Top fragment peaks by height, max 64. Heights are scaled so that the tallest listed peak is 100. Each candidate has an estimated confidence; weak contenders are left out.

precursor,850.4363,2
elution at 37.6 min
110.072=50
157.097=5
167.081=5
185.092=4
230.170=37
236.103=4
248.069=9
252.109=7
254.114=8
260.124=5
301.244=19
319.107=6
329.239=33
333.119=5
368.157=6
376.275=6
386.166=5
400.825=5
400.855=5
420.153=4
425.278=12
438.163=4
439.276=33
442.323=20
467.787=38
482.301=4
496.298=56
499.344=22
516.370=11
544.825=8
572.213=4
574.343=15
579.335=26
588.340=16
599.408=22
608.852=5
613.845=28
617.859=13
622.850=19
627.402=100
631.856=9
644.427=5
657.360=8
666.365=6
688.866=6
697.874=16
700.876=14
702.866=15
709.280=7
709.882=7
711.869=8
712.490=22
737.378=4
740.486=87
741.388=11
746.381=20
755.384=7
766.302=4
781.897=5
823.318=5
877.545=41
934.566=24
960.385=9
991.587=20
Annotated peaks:
- y4, 438.163
- y7 +PSS, 709.280
- y8 +G, 766.302
- y9 +G, 823.318
- y10 +H, 960.385
- b1 +(+229.16)-V, 329.239
- b2 +L, 442.323
- b3 +G, 499.344
- b4 +Q, 627.402
- b5 +L, 740.486
- b6 +H, 877.545
- b7 +G, 934.566
- b7++, 467.787
- b8 +G, 991.587
- b8++, 496.298
- b9++ +P, 544.825
- b10++ +S, 588.340
- b11++ +S, 631.856
- b12++ +C(+57.02), 711.869
- b13++ +S, 755.384
- y3-H2O, 260.124
- y4-H2O, 420.153
- b10-H2O++, 579.335
- b11-H2O++, 622.850
- b12-H2O++, 702.866
- b13-H2O++, 746.381
- b14-H2O++, 781.897
- a1, 301.244
- a4, 599.408
- a5, 712.490
- internal PS-CO, 157.097
- internal PS-H2O, 167.081
- internal PS, 185.092
- internal SC(+57.02), 248.069
- internal HGG, 252.109
- internal C(+57.02)SA, 319.107
- imm H, 110.072
- cleaved tag, 230.170
Putative IDs:
#1 (+229.16)-VLGQLHGGPSSC(+57.02)SAT (99%)
Molecular formula: C68[13C]4H119N20[15N]O24S
Bonds covered: 13 of 14
Measured neutral mass: 1698.858 Da
Cleavage: one end was not made by the enzyme

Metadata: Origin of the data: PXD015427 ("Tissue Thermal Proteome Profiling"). This one is from Rattus norvegicus. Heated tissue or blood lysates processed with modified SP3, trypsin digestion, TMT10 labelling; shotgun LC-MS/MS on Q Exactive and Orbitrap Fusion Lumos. Protease: trypsin. Acquired with HCD fragmentation.